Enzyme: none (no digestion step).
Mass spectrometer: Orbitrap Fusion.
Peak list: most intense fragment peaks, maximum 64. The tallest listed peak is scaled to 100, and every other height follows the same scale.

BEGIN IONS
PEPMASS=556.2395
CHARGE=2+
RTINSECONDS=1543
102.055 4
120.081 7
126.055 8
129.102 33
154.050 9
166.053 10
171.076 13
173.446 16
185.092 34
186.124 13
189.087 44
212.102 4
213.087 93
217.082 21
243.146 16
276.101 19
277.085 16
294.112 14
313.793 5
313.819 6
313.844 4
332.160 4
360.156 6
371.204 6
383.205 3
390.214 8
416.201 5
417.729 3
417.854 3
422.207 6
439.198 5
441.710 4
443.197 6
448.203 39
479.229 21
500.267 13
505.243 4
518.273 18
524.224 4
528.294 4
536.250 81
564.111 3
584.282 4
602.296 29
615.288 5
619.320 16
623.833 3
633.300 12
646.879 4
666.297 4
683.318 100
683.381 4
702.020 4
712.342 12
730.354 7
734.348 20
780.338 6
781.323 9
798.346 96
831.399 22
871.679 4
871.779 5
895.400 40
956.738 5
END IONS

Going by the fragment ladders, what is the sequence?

The precursor ion at m/z 556.2395 carries charge 2+, so its neutral mass is 1110.464 Da.

y series from the C-terminal end, starting value H2O + H+ (19.018):
y1 166.053: +147.035 = M(+15.99)
y2 294.112: +128.059 = Q
y3 422.207: +128.095 = K
y4 479.229: +57.022 = G
y5 536.250: +57.021 = G
y6 683.318: +147.068 = F
y7 798.346: +115.028 = D
y8 895.400: +97.054 = P
Step from the last y ion to MH+: 216.07 = a mass that would fit D + T, or E + S

These singly charged ions give only part of the sequence: {216.07}PDFGGKQM(ox).

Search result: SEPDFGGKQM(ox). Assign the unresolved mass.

- SE: calculated 216.075, observed 216.07
Total: 1110.465 Da calculated, 1110.464 Da from the precursor.

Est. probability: 0.99
Fragment ions:
- imm. E, 102.055
- imm. F, 120.081
- y1, 166.053
- internal PD-CO, 185.092
- internal GK, 186.124
- a2, 189.087
- internal PD, 213.087
- b2, 217.082
- internal GGK, 243.146
- y2-H2O, 276.101
- y2-NH3, 277.085
- y2, 294.112
- internal PDF, 360.156
- internal GGKQ, 371.204
- internal FGGK, 390.214
- y8-CH4SO 2+, 416.201
- y3, 422.207
- y8-H2O 2+, 439.198
- y8 2+, 448.203
- y4, 479.229
- y5, 536.250
- internal PDFGGK, 602.296
- y6-CH4SO, 619.320
- y6-NH3, 666.297
- y6, 683.318
- y7-CH4SO, 734.348
- y7-H2O, 780.338
- y7-NH3, 781.323
- y7, 798.346
- y8-CH4SO, 831.399
- y8, 895.400